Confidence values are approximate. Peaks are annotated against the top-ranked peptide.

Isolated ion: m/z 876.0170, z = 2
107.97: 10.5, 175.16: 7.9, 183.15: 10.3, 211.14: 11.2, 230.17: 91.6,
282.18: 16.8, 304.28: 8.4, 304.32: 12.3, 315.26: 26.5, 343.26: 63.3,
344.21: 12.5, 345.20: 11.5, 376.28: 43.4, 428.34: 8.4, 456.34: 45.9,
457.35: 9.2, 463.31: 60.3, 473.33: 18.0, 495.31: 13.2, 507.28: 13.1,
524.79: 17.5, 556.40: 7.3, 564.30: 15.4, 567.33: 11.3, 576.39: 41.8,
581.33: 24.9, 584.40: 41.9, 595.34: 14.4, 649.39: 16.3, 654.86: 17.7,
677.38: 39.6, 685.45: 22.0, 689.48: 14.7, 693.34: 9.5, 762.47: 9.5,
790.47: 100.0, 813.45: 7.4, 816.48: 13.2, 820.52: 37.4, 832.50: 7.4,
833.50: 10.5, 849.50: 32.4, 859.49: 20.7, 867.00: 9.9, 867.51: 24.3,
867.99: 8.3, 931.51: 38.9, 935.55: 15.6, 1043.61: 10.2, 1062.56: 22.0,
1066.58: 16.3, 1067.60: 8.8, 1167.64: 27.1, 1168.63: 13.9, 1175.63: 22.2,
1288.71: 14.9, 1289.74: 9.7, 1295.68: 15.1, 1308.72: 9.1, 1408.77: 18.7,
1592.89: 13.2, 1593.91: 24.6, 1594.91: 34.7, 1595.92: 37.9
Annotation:
y1 376.28
y2 463.31
y3 576.39
y4 689.48
y5 820.52
y6 935.55
y7 1066.58
y8 1167.64
y9 1295.68
y10 1408.77
b1 343.26
b2 456.34
b3 584.40
b4 685.45
b5 816.48
b6 931.51
b7 1062.56
b8 1175.63
b9 1288.71
y7-H2O++ 524.79
a1 315.26
a2 428.34
a3 556.40
p-H2O++ 867.00
p-NH3++ 867.51
whole tag 230.17
Suggested sequence: (+229.16)-LLQTMDMIISK(+229.16) 0.99
Chemical formula: C72[13C]8H141N15[15N]2O21S2
Calculated mass: 1750.0138 Da
Precursor mass error: +3.2 ppm
Bond coverage: 10 of 10
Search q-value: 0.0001
Order taken from the database: none

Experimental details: Origin (species): Rattus norvegicus. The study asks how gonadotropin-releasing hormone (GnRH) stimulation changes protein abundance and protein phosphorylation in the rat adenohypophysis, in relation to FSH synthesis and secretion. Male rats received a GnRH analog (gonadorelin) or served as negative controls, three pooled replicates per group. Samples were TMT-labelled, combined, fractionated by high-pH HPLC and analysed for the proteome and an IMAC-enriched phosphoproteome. Sample conditions: material: adenohypophysis; multiplexed conditions: negative control and GnRH (gonadorelin) treated. Peptides were produced with trypsin as the protease. The fragmentation method was HCD, and the measurements were made on Q Exactive HF.